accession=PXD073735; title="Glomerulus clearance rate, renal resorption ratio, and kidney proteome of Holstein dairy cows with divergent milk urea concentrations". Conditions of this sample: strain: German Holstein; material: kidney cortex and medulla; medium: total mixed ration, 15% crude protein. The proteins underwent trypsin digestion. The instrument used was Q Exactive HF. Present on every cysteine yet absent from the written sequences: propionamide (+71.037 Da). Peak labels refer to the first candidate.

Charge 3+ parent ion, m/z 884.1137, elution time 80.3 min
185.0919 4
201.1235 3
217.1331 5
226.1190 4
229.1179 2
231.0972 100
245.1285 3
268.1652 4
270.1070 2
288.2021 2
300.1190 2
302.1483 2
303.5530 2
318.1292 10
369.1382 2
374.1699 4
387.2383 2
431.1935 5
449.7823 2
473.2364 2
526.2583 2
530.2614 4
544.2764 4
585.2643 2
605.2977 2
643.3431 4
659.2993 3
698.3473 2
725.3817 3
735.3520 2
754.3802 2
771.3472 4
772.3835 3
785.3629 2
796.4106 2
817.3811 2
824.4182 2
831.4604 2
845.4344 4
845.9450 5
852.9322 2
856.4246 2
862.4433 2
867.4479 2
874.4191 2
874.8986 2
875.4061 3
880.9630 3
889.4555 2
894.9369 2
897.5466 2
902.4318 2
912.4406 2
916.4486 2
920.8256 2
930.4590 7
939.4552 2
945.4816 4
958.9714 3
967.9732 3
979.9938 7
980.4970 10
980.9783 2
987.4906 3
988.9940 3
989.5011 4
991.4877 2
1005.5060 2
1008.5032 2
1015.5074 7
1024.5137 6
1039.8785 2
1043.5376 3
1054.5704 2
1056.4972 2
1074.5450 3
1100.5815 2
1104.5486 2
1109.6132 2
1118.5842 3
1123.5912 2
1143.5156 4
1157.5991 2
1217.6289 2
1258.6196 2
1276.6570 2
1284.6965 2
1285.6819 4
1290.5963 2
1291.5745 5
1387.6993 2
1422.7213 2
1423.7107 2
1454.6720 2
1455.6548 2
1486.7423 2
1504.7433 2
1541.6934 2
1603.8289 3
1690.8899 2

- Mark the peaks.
  231.0972 -> y2 +PD; 318.1292 -> y3 +S; 268.1652 -> b3 +IGP; 544.2764 -> b5 +FE; 643.3431 -> b6 +V; 772.3835 -> b7 +E; 930.4590 -> b9 +SA; 1043.5376 -> b10 +L; 1285.6819 -> b12 +IE; 1422.7213 -> b13 +H; 845.4344 -> b16²⁺ +PAV; 880.9630 -> b17²⁺ +A; 945.4816 -> b18²⁺ +E; 988.9940 -> b19²⁺ +S; 1024.5137 -> b20²⁺ +A; 1123.5912 -> b22²⁺ +VV; 300.1190 -> y3-H2O; 526.2583 -> b5-H2O; 754.3802 -> b7-H2O; 912.4406 -> b9-H2O; 979.9938 -> b19-H2O²⁺; 1015.5074 -> b20-H2O²⁺; 185.0919 -> internal SP; 201.1235 -> internal EV-CO; 217.1331 -> internal PF-CO; 229.1179 -> internal EV; 245.1285 -> internal PF; 302.1483 -> internal GPF; 374.1699 -> internal PFE; 431.1935 -> internal GPFE; 473.2364 -> internal PFEV; 980.4970 -> b19-H2O²⁺ 13C; 989.5011 -> b19²⁺ 13C

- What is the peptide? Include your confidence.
  IGPFEVESALIEHPAVAESAVVSSPD
How sure: 99%

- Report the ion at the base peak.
  It is y2 at m/z 231.0972: the last 2 residues (PD), charge 1+.

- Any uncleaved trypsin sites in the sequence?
  Missed cleavages: none.

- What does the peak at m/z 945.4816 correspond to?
  The signal at m/z 945.4816 is annotated b18²⁺: the first 18 residues (IGPFEVESALIEHPAVAE), charge 2+.

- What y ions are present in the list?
  y2 and y3.